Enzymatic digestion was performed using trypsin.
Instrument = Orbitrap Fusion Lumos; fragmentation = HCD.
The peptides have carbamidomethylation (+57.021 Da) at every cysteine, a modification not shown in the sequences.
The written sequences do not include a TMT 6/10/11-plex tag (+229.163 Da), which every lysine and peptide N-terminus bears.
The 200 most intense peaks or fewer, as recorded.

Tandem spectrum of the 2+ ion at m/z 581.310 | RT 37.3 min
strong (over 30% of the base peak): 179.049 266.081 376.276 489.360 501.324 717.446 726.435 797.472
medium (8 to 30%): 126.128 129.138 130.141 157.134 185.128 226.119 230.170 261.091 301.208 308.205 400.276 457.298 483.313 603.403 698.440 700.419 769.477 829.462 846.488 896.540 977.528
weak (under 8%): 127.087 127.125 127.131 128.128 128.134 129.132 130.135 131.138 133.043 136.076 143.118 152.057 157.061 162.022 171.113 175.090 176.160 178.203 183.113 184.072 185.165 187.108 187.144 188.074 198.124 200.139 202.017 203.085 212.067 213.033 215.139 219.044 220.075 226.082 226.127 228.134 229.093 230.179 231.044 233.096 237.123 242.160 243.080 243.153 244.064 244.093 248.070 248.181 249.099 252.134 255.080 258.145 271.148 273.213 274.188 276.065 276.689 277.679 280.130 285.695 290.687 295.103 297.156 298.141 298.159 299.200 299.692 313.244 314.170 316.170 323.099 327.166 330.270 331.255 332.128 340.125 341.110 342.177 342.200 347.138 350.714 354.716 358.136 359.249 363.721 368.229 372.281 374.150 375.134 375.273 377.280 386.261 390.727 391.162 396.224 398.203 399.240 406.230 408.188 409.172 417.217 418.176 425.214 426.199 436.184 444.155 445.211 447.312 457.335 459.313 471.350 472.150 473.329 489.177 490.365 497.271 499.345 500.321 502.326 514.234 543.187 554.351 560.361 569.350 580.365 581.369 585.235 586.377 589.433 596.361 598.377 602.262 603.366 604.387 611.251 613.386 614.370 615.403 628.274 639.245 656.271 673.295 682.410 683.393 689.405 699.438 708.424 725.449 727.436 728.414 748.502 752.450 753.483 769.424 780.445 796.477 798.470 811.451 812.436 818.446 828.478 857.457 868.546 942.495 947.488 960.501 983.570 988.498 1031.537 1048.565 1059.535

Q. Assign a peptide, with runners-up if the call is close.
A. AVTPQAVSC
Reliability: 99%

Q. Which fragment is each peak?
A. reporter (126.128), reporter (127.125), reporter (127.131), reporter (128.128), reporter (128.134), reporter (129.132), reporter (129.138), reporter (130.135), reporter (130.141), reporter (131.138), immonium C(cam) (133.043), int(AV-CO) (143.118), int(AV) (171.113), y1 (179.049), int(VS) (187.108), int(PQ-CO) (198.124), int(PQ) (226.119), tag ion (230.170), y2-H2O (248.070), int(AVS) (258.145), y2 (266.081), a1 (273.213), int(PQA) (297.156), int(PQA) M+1 (298.159), b1 (301.208), int(TPQ) (327.166), y3-H2O (347.138), a2 (372.281), int(PQAV) (396.224), int(TPQA) (398.203), b2 (400.276), y4-H2O (418.176), y4 (436.184), a3 (473.329), b3-H2O (483.313), b3 (501.324), b3 M+1 (502.326), b4 (598.377), a5 (698.440), a5 M+1 (699.438), b5-H2O (708.424), b5 (726.435), b5 M+1 (727.436), a6 (769.477), b6-NH3 (780.445), b6 (797.472), b6 M+1 (798.470), a7 (868.546), b7 (896.540), b8 (983.570)